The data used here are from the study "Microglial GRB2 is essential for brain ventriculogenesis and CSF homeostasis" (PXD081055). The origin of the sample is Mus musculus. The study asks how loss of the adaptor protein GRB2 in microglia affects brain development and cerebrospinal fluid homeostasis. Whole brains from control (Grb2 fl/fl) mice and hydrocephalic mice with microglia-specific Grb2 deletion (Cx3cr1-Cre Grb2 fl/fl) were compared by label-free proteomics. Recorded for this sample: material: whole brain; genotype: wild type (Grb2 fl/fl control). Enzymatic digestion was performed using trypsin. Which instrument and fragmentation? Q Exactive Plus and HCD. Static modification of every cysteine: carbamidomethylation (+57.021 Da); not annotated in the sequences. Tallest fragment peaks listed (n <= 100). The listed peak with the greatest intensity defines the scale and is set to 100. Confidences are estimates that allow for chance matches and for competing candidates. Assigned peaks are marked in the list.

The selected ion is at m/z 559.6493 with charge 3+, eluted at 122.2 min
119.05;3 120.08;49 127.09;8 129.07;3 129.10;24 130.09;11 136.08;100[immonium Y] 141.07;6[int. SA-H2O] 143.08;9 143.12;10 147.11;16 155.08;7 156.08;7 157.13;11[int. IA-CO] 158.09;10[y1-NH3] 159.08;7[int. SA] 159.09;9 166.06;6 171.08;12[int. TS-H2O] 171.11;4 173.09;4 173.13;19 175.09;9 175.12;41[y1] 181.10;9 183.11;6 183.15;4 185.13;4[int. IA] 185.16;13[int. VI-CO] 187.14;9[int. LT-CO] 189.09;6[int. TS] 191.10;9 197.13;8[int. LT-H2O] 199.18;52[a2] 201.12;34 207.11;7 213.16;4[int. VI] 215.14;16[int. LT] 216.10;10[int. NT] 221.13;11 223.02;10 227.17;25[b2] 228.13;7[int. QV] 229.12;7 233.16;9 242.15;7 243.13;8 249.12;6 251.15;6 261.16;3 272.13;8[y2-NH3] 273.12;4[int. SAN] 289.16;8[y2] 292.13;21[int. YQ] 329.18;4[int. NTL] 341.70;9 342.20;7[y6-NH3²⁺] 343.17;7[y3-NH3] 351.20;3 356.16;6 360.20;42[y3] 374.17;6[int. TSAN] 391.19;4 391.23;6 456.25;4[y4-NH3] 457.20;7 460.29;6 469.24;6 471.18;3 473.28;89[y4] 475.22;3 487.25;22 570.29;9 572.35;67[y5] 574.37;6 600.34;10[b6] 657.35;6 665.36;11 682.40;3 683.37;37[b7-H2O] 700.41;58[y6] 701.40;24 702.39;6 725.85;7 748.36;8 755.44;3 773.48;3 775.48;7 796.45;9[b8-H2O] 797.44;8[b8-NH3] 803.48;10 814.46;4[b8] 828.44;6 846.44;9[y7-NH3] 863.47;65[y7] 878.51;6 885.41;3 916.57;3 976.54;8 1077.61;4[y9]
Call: ILTSANTLYQVIANR (prob. 0.99)
Mods: none; Formula: C74H125N21O23; Theoretical neutral mass: 1675.9257 Da; Error: +0.2 ppm; Matched intensity: 60%; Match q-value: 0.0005; Protein match: Neuronal cell adhesion molecule (Nrcam, Q810U4); Location: 450-464; Protein's organism: Mus musculus; Order taken from the database: T3-N6, T7-L8